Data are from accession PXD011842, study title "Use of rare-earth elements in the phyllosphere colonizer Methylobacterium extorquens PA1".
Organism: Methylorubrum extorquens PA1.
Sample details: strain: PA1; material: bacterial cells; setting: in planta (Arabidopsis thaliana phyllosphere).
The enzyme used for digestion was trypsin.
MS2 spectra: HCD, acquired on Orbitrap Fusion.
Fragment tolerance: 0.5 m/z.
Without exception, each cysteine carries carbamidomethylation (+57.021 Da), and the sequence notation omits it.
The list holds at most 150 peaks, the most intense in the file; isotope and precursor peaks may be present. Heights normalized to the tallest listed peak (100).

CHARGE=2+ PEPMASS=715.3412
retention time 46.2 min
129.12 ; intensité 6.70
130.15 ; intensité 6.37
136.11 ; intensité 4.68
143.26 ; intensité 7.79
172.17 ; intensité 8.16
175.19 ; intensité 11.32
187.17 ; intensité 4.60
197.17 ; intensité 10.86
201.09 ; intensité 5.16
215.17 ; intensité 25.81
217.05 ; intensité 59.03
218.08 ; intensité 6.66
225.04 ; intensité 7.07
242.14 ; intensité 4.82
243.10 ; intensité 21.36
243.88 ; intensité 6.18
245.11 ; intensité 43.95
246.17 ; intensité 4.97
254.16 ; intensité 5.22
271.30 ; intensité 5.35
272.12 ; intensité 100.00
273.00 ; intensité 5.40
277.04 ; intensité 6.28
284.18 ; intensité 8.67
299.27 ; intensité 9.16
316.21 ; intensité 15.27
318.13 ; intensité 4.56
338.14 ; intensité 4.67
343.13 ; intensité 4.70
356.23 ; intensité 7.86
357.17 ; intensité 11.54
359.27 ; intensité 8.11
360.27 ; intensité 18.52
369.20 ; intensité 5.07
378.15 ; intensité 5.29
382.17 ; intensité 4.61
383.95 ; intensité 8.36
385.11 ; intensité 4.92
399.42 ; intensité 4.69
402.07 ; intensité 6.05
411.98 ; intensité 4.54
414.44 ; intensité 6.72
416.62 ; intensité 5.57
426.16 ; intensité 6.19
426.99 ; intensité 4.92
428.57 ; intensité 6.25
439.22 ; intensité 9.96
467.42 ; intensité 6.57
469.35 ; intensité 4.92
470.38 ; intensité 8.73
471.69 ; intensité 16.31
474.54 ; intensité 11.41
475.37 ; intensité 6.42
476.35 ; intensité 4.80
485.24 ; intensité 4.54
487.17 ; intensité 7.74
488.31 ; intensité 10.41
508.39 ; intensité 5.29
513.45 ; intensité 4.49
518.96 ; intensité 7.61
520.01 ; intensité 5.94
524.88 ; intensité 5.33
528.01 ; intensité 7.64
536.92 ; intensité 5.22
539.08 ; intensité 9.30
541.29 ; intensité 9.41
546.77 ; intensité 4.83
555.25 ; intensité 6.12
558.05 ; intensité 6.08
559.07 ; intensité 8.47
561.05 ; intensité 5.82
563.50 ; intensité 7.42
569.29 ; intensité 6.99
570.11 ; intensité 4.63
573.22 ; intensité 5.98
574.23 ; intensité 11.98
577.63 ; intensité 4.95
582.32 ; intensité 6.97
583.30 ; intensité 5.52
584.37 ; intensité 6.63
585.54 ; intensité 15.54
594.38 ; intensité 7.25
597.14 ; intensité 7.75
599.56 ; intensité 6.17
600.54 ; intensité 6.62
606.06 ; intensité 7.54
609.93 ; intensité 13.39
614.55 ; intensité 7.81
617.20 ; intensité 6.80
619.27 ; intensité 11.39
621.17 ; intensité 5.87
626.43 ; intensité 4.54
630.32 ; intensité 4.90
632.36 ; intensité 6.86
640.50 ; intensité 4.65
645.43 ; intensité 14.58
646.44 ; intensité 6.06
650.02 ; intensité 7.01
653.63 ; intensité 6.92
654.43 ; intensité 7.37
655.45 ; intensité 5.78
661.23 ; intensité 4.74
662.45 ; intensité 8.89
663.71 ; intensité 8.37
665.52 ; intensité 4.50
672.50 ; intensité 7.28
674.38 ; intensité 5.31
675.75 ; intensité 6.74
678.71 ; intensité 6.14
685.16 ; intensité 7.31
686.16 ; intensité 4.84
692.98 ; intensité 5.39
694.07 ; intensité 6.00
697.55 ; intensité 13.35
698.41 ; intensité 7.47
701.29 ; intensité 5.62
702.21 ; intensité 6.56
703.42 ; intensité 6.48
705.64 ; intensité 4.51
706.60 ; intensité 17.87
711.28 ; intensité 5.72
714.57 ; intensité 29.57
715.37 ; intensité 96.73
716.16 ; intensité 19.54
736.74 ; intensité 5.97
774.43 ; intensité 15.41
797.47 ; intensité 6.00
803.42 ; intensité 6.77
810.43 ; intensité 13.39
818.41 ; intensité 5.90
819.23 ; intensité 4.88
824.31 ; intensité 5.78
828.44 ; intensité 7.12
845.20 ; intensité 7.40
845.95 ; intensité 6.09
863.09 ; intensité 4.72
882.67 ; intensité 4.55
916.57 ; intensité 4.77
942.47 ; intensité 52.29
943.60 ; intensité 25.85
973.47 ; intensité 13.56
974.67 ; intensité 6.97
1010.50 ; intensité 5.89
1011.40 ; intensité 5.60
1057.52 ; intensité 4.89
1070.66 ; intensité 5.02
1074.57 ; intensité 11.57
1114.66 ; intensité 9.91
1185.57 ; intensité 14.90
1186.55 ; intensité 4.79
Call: MLAGDPAEAVDQGR - near certain
Elemental formula: C58H96N18O22S
Intensity explained: 26%
Cleavages seen: 9 of 13
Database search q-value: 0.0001
Measured neutral mass: 1428.668 Da
Order taken from the database: M1-L2, P6-A7, V10-D11, Q12-G13
Fragment annotation: 217.05 a2, 942.47 y9, 245.11 b2, 943.60 y9 13C, 215.17 y2-NH3, 360.27 y3, 706.60 parent-H2O^2+, 471.69 y9^2+, 774.43 y7, 316.21 b3, 1185.57 y12, 645.43 y6, 574.23 y5, 175.19 y1, 488.31 b5, 1114.66 y11, 470.38 b5-H2O, 646.44 y6 13C, 1057.52 y10, 1186.55 y12 13C